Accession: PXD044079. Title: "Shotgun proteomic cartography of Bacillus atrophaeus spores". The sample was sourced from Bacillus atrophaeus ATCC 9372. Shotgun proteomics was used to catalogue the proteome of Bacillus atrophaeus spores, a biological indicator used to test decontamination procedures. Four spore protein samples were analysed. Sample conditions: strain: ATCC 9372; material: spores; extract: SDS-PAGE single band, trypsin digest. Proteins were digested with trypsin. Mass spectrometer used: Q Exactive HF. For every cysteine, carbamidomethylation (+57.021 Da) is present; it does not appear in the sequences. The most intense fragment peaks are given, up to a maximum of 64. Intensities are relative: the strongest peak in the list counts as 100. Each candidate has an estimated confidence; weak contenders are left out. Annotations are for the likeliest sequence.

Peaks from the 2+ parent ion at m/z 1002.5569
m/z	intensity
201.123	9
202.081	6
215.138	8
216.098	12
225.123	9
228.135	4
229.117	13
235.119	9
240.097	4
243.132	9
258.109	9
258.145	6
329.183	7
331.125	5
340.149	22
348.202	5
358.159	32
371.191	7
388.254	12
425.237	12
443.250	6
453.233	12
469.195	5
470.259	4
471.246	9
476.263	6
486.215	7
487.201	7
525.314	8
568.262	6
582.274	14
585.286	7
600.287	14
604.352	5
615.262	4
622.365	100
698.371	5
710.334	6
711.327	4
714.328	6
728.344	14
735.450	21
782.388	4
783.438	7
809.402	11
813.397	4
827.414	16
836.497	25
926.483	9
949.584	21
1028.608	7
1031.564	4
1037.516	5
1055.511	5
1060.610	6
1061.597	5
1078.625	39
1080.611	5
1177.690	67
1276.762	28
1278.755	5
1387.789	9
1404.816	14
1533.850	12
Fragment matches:
y3 388.254
y4 525.314
y5 622.365
y6 735.450
y7 836.497
y8 949.584
y9 1078.625
y10 1177.690
y11 1276.762
y12 1404.816
y13 1533.850
b2 243.132
b3 358.159
b4 471.246
b5 600.287
b6 728.344
b7 827.414
b8 926.483
y2-NH3 258.145
y9-H2O 1060.610
y9-NH3 1061.597
y12-NH3 1387.789
b2-H2O 225.123
b3-H2O 340.149
b4-H2O 453.233
b5-H2O 582.274
b6-H2O 710.334
b7-H2O 809.402
b9-H2O 1037.516
a2 215.138
a4 443.250
internal LD-CO 201.123
internal QV 228.135
internal LD 229.117
internal PH 235.119
internal EQ-H2O 240.097
internal EQ 258.109
internal LPH 348.202
internal LEQ 371.191
internal LEQV 470.259
internal PHLQ 476.263
internal DLEQ 486.215
Best hit: ELDLEQVVELTLPHLQK, 0.99
Modified residues: none; Chemical formula: C90H150N22O29; Calculated mass: 2003.0939 Da; Mass error: +2.7 ppm; Cleavages seen: 13 of 16; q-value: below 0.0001; Source protein: Glutamate--tRNA ligase (gltX, A0ABN3ZL38); Species: Bacillus atrophaeus; Residues whose order the peaks leave open: E1-L2, L15-K17